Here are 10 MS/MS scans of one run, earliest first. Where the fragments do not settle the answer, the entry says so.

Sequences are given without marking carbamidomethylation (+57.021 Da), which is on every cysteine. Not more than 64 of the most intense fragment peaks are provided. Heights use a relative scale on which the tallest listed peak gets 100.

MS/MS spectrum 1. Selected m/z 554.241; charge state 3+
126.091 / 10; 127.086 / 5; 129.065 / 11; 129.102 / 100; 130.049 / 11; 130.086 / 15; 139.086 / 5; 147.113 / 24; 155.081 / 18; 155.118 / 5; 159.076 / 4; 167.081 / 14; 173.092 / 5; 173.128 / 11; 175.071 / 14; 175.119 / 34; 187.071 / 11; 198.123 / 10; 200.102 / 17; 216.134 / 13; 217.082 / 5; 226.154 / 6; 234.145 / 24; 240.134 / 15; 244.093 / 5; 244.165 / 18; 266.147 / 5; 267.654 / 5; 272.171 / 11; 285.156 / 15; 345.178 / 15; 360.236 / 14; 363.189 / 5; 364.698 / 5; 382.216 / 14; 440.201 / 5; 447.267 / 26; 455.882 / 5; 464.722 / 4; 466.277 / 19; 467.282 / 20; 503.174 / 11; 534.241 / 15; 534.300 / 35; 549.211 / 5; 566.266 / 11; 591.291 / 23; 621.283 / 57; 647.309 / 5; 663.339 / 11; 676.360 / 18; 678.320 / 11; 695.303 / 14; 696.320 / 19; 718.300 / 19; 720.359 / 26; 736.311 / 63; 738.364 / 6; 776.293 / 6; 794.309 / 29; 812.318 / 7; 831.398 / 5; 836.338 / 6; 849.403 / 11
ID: KSS[Phospho]PSTGSLDSGNESK
How sure: more likely than not
Close rivals: KS[Phospho]SPSTGSLDSGNESK, less likely
Labelled peaks (first sequence): 129.102 [y1-H2O] | 736.311 [y7] | 621.283 [y6] | 794.309 [b8-H2O] | 147.113 [y1] | 234.145 [y2] | 718.300 [y7-H2O] | 345.178 [y3-H2O] | 130.086 [y1-NH3] | 285.156 [b3-H3PO4] | 216.134 [b2] | 198.123 [b2-H2O] | 812.318 [b8] | 363.189 [y3] | 173.092 [y3-H2O(2+)] | 549.211 [b5-H2O]

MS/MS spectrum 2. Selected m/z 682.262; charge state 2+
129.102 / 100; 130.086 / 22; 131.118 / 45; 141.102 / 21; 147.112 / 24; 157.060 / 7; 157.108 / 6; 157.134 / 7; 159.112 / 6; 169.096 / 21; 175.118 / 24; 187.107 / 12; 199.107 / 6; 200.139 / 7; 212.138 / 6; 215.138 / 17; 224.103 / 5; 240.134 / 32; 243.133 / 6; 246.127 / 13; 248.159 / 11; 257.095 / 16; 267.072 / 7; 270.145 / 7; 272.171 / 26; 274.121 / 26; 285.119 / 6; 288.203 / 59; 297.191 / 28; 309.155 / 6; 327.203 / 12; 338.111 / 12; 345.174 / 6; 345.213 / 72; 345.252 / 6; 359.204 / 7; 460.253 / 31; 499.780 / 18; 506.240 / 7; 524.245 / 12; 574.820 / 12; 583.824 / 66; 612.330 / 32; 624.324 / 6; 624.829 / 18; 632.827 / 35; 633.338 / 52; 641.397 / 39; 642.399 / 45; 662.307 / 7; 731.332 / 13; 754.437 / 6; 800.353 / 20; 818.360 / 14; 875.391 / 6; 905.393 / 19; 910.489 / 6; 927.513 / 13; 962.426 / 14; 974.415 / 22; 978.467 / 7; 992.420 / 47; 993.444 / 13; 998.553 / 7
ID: LCSSSS[Phospho]SDTSPR
How sure: more likely than not
Close rivals: LCSSS[Phospho]SSDTSPR, less likely
Labelled peaks (first sequence): 992.420 [y10-H3PO4] | 460.253 [y4] | 272.171 [y2] | 274.121 [b2] | 175.118 [y1] | 905.393 [y9-H3PO4] | 818.360 [y8-H3PO4] | 731.332 [y7-H3PO4] | 246.127 [a2] | 359.204 [y3] | 662.307 [y6] | 157.108 [y1-H2O]

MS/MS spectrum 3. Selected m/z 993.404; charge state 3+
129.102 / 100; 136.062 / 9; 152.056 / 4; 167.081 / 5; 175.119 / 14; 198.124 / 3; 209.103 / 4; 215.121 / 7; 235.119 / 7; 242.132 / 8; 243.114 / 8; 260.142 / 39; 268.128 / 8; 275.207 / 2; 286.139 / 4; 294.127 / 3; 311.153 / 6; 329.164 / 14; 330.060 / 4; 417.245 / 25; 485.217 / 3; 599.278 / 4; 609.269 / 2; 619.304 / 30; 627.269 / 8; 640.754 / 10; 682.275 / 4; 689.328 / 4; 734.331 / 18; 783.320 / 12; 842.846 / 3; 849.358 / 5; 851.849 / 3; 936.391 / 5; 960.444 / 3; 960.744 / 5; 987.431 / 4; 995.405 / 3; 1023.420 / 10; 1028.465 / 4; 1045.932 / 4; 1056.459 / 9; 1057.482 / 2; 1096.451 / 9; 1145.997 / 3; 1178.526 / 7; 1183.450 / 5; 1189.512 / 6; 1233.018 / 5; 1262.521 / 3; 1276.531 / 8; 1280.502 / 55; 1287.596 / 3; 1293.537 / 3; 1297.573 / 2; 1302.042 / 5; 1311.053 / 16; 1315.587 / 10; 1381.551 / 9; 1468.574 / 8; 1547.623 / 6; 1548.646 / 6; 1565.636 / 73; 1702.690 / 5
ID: MKS[Phospho]SSSVTTSEAHPSTPCSSDDSDLER
How sure: about even
Close rivals: MKSS[Phospho]SSVTTSEAHPSTPCSSDDSDLER, less likely; MKSSS[Phospho]SVTTSEAHPSTPCSSDDSDLER, less likely
Labelled peaks (first sequence): 1565.636 [y14] | 1280.502 [y11] | 260.142 [b2] | 619.304 [y5] | 417.245 [y3] | 734.331 [y6] | 1311.053 [y25-H3PO4(2+)] | 329.164 [b3-H3PO4] | 175.119 [y1] | 783.320 [y14(2+)] | 1023.420 [y9] | 640.754 [y11(2+)] | 1315.587 [b13-H3PO4] | 1381.551 [y12] | 1096.451 [y20(2+)] | 242.132 [b2-H2O] | 1468.574 [y13] | 268.128 [int PST-H2O] | 243.114 [b2-NH3] | 1178.526 [b12-H3PO4] | 235.119 [int HP] | 1547.623 [y14-H2O] | 1189.512 [y22(2+)] | 1702.690 [y15] | 1183.450 [y10] | 960.744 [parent-H3PO4(3+)] | 849.358 [y7] | 936.391 [y8] | 1233.018 [y23(2+)] | 209.103 [int AH] | 689.328 [b7-H3PO4] | 1045.932 [y19(2+)] | 286.139 [int PST] | 682.275 [y12-H2O(2+)] | 842.846 [y15-H2O(2+)] | 1145.997 [y21(2+)] | 851.849 [y15(2+)] | 995.405 [y18(2+)]

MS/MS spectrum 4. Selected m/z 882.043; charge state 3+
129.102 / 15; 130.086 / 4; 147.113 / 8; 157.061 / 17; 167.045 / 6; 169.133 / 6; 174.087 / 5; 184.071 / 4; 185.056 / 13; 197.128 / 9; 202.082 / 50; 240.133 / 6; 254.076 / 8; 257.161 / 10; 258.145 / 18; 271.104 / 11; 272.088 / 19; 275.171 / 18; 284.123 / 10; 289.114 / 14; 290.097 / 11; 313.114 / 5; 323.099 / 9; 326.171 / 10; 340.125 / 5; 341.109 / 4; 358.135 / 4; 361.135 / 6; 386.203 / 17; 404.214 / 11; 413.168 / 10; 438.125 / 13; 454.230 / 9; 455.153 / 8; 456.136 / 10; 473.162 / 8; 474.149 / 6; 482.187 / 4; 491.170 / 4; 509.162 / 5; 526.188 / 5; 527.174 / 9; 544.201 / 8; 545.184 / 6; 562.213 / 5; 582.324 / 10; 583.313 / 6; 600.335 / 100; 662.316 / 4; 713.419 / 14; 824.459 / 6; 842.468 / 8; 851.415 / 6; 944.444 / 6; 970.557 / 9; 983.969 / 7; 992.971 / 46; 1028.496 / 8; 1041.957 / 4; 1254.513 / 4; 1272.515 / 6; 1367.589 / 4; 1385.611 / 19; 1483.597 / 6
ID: SNSSDAPGEESSS[Phospho]ETEKEIPVEQK
How sure: less likely
Close rivals: SNSSDAPGEES[Phospho]SSETEKEIPVEQK, less likely; SNSSDAPGEESS[Phospho]SETEKEIPVEQK, less likely; SNSSDAPGEESSSET[Phospho]EKEIPVEQK, less likely
Labelled peaks (first sequence): 600.335 [y5] | 202.082 [b2] | 992.971 [y18-H3PO4(2+)] | 272.088 [b3-NH3] | 258.145 [y2-NH3] | 275.171 [y2] | 386.203 [y3-H2O] | 129.102 [y1-H2O] | 713.419 [y6] | 289.114 [b3] | 185.056 [b2-NH3] | 404.214 [y3] | 271.104 [b3-H2O] | 290.097 [int SSD] | 284.123 [int DAP] | 582.324 [y5-H2O] | 326.171 [int PVE] | 257.161 [y2-H2O] | 413.168 [int PGEE] | 454.230 [int PVEQ] | 970.557 [y8] | 197.128 [int PV] | 842.468 [y7] | 147.113 [y1] | 544.201 [b6-H2O] | 1028.496 [y19-H3PO4(2+)] | 473.162 [b5-H2O] | 169.133 [int PV-CO] | 944.444 [y17-H3PO4(2+)] | 545.184 [b6-NH3] | 474.149 [b5-NH3] | 583.313 [y5-NH3] | 361.135 [int SSDA] | 824.459 [y7-H2O] | 851.415 [y15-H3PO4(2+)] | 174.087 [a2] | 562.213 [b6] | 1041.957 [y18(2+)] | 491.170 [b5] | 130.086 [y1-NH3] | 184.071 [b2-H2O] | 358.135 [b4-H2O]

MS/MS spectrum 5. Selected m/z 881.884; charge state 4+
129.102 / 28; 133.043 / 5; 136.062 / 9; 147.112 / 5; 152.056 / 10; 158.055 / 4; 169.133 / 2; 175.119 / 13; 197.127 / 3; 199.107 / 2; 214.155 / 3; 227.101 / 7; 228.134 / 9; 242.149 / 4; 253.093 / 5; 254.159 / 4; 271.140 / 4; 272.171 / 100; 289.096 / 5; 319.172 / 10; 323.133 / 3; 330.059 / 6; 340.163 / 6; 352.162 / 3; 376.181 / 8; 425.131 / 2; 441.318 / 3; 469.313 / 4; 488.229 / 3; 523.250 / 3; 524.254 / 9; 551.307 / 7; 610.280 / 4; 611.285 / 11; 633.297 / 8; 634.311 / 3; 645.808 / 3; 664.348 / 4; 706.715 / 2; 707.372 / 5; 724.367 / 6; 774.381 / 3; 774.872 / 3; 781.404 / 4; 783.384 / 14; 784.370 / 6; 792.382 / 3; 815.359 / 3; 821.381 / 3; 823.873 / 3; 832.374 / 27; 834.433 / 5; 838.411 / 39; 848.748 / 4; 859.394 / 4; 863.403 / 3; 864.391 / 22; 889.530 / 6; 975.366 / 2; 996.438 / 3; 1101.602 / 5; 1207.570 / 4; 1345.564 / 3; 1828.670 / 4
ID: KVQIPVSHPDPEPVS[Phospho]DNEDDSYDEEVHDPR
How sure: about even
Close rivals: KVQIPVSHPDPEPVSDNEDDS[Phospho]YDEEVHDPR, less likely; KVQIPVSHPDPEPVSDNEDDSY[Phospho]DEEVHDPR, less likely
Labelled peaks (first sequence): 272.171 [y2] | 864.391 [y7-NH3] | 175.119 [y1] | 524.254 [y4] | 633.297 [int PVSHPD] | 551.307 [b10(2+)] | 889.530 [b8] | 1101.602 [b10] | 664.348 [b12(2+)] | 254.159 [y2-H2O] | 469.313 [b4] | 996.438 [y8] | 863.403 [y7-H2O] | 352.162 [int VHD] | 441.318 [a4]

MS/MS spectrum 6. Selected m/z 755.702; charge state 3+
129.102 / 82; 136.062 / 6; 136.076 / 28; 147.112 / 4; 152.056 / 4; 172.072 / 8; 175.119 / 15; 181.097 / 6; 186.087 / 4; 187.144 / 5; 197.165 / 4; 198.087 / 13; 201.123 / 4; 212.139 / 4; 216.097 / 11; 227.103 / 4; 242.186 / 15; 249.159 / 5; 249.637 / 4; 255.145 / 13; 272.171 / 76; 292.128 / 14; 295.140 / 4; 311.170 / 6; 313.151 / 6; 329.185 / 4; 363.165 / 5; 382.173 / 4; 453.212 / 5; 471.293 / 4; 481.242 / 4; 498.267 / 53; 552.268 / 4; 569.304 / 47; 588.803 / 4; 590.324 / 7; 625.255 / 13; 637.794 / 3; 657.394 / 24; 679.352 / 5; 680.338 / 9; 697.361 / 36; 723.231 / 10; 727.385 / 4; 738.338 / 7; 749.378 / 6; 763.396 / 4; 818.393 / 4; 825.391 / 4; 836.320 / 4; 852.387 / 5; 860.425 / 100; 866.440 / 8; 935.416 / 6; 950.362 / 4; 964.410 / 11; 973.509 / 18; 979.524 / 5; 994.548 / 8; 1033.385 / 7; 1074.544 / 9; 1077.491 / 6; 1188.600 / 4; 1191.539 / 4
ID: IKPSQS[Phospho]AGDINTIYQAPEPR
How sure: about even
Close rivals: IKPS[Phospho]QSAGDINTIYQAPEPR, about even
Labelled peaks (first sequence): 860.425 [y7] | 272.171 [y2] | 498.267 [y4] | 569.304 [y5] | 697.361 [y6] | 136.076 [imm(Y)] | 973.509 [y8] | 175.119 [y1] | 242.186 [b2] | 292.128 [int YQ] | 198.087 [int SQ-H2O] | 255.145 [y2-NH3] | 964.410 [b9] | 216.097 [int SQ] | 680.338 [y6-NH3] | 866.440 [b9-H3PO4] | 313.151 [int PSQ] | 1077.491 [b10] | 363.165 [int YQA] | 979.524 [b10-H3PO4] | 679.352 [y6-H2O] | 227.103 [int PE] | 1188.600 [y10] | 249.637 [y4(2+)] | 295.140 [int PSQ-H2O] | 1191.539 [b11] | 481.242 [y4-NH3] | 637.794 [b12-H2O(2+)]

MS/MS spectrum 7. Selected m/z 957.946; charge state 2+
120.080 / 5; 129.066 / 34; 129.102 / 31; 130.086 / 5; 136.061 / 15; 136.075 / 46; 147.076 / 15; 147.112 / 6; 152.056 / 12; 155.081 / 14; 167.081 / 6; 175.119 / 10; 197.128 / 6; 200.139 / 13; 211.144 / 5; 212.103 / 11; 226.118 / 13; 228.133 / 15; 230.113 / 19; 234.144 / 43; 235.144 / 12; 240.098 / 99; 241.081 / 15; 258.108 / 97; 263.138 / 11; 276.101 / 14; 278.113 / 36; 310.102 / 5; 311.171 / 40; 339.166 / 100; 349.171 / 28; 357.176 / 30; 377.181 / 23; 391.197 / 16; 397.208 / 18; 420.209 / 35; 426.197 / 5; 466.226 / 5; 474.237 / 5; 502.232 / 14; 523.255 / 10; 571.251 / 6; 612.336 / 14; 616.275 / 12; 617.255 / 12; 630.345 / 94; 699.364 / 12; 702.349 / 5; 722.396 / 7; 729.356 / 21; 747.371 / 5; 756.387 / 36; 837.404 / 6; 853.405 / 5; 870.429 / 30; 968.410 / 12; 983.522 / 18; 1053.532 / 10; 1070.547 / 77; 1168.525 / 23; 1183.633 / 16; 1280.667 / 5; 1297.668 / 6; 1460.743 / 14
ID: EQVYNISINGS[Phospho]PLADSK
How sure: almost certain
Labelled peaks: 339.166 [b3-H2O] | 240.098 [b2-H2O] | 258.108 [b2] | 630.345 [y6] | 1070.547 [y11-H3PO4] | 136.075 [imm(Y)] | 234.144 [y2] | 278.113 [int YN] | 756.387 [y8-H3PO4] | 420.209 [y4] | 129.102 [y1-H2O] | 870.429 [y9-H3PO4] | 357.176 [b3] | 349.171 [y3] | 377.181 [int VYN] | 1168.525 [y11] | 729.356 [b6-H2O] | 230.113 [a2] | 983.522 [y10-H3PO4] | 397.208 [int PLAD] | 1183.633 [y12-H3PO4] | 391.197 [int QVY] | 228.133 [int QV] | 241.081 [b2-NH3] | 1460.743 [y14-H3PO4] | 502.232 [b4-H2O] | 612.336 [y6-H2O] | 200.139 [int QV-CO] | 235.144 [int VY-CO] | 616.275 [b5-H2O] | 699.364 [y7-H3PO4] | 968.410 [y9] | 617.255 [b5-NH3] | 263.138 [int VY] | 147.112 [y1] | 1297.668 [y13-H3PO4] | 211.144 [int PL] | 130.086 [y1-NH3] | 747.371 [b6]

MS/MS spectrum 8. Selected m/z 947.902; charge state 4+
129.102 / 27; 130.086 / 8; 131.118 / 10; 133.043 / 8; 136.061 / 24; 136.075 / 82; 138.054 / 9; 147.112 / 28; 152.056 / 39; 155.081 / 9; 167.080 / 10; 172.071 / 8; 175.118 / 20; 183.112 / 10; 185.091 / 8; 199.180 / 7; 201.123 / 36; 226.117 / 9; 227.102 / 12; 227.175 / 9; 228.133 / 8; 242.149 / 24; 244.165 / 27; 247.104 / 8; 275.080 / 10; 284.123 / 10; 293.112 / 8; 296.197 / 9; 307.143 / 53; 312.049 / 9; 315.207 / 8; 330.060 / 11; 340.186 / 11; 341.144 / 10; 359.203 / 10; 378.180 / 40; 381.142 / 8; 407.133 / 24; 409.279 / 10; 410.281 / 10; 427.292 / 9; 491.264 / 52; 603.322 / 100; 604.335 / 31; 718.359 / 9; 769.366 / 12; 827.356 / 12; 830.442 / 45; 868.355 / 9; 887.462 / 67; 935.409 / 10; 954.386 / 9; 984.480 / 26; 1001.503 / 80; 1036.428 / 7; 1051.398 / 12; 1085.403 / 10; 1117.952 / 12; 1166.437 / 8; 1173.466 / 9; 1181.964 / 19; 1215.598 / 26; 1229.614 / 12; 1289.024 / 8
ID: [Gln->pyro-Glu]-QT[Phospho]SLDNEKDRDSHEDGDYYEVDINGPEILACK
How sure: less likely
Close rivals: [Gln->pyro-Glu]-QTS[Phospho]LDNEKDRDSHEDGDYYEVDINGPEILACK, less likely; [Gln->pyro-Glu]-QTSLDNEKDRDS[Phospho]HEDGDYYEVDINGPEILACK, less likely
Labelled peaks (first sequence): 136.075 [imm(Y)] | 1001.503 [y9] | 887.462 [y8] | 307.143 [y2] | 491.264 [y4] | 830.442 [y7] | 378.180 [y3] | 201.123 [int SL] | 147.112 [y1] | 129.102 [y1-H2O] | 984.480 [y9-NH3] | 1181.964 [b20-H3PO4(2+)] | 227.102 [int PE] | 1229.614 [y11] | 340.186 [int PEI] | 183.112 [int SL-H2O] | 284.123 [int GPE] | 868.355 [b15-H3PO4(2+)] | 954.386 [b17-H3PO4(2+)] | 155.081 [int GP] | 227.175 [int IL] | 293.112 [int YE] | 133.043 [imm(C(cam))] | 228.133 [int IN] | 1166.437 [b19(2+)] | 130.086 [y1-NH3] | 172.071 [int NG] | 1289.024 [b22-H3PO4(2+)] | 199.180 [int IL-CO]

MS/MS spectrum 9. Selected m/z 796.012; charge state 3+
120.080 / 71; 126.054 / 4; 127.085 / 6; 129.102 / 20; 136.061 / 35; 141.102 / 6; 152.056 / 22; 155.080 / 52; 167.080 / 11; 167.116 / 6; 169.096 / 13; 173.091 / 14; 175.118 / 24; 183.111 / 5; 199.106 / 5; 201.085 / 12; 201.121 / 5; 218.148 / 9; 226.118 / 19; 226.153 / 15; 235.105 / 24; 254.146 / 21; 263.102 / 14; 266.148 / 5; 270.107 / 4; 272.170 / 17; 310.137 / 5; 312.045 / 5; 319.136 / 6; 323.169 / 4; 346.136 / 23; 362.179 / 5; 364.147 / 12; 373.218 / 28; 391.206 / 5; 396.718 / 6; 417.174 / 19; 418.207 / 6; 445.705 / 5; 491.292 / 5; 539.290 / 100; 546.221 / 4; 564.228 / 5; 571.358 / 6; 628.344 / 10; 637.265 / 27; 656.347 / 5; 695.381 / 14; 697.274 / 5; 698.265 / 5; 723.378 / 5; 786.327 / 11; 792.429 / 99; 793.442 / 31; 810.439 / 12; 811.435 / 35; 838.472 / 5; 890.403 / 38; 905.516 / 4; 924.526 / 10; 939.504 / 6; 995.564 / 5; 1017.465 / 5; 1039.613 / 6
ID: DFTAEPTENGSEAFPGVPS[Phospho]PTR
How sure: highly likely
Labelled peaks: 539.290 [y5-H3PO4] | 792.429 [y8-H3PO4] | 120.080 [imm(F)] | 155.080 [int PG] | 890.403 [y8] | 373.218 [y3] | 637.265 [y5] | 235.105 [a2] | 175.118 [y1] | 346.136 [b3-H2O] | 254.146 [int PGV] | 417.174 [b4-H2O] | 173.091 [int TA] | 695.381 [y7-H3PO4] | 263.102 [b2] | 201.085 [int AE] | 364.147 [b3] | 319.136 [y5(2+)] | 396.718 [y8-H3PO4(2+)] | 939.504 [y9-H3PO4] | 127.085 [int PG-CO] | 199.106 [int PT] | 564.228 [b5] | 445.705 [y8(2+)] | 310.137 [y5-H2O(2+)] | 546.221 [b5-H2O]

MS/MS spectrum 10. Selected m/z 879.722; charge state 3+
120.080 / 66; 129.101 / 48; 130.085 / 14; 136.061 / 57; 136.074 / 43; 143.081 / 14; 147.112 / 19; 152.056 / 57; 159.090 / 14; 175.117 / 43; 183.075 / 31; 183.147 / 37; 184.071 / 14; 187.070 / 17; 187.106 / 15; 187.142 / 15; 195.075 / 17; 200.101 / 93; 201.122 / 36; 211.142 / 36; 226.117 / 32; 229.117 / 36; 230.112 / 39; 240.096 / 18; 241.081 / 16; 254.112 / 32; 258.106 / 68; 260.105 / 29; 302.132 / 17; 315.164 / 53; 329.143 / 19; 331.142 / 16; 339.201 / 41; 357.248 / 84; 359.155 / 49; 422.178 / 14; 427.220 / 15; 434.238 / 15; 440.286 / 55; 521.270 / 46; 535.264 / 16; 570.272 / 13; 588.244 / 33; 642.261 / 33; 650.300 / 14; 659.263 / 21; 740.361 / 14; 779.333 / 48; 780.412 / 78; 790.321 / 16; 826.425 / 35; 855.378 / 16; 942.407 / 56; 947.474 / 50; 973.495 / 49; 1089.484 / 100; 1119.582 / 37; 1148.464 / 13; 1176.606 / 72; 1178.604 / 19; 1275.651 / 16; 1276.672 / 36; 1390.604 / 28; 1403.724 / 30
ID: AQMQEAMTQEVSDVFSDTTT[Phospho]PIK
How sure: highly likely
Labelled peaks: 1089.484 [y9] | 200.101 [b2] | 357.248 [y3] | 120.080 [imm(F)] | 942.407 [y8] | 440.286 [y4-H3PO4] | 359.155 [int TQE] | 129.101 [y1-H2O] | 588.244 [b5] | 642.261 [b6-NH3] | 183.075 [b2-NH3] | 1390.604 [y12] | 147.112 [y1] | 329.143 [int QEA] | 302.132 [int VSD] | 331.142 [b3] | 790.321 [b7] | 855.378 [y7] | 740.361 [y6] | 130.085 [y1-NH3] | 1148.464 [b10]

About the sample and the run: Taxon: Mus musculus. The study tests whether the Src inhibitor peptide TAT-Cx43266-283 acts against lung cancer brain metastasis, using cancer stem cells from the murine LLC lung cancer line in vitro and as intracranial implants in immunocompetent mice. Phosphoproteomics of cells or brain tumour tissue was used to find signalling pathways changed by the peptide. Lysis in 8 M urea/HEPES with phosphatase inhibitors, reduction with DTT, alkylation with iodoacetamide, immobilized trypsin digestion, AssayMAP Bravo desalting and TiO2 phosphopeptide enrichment; LC-MS/MS on a Q Exactive. Sample details: extract: phosphopeptides (titanium dioxide enrichment). Protease: trypsin. Acquisition was done on Q Exactive.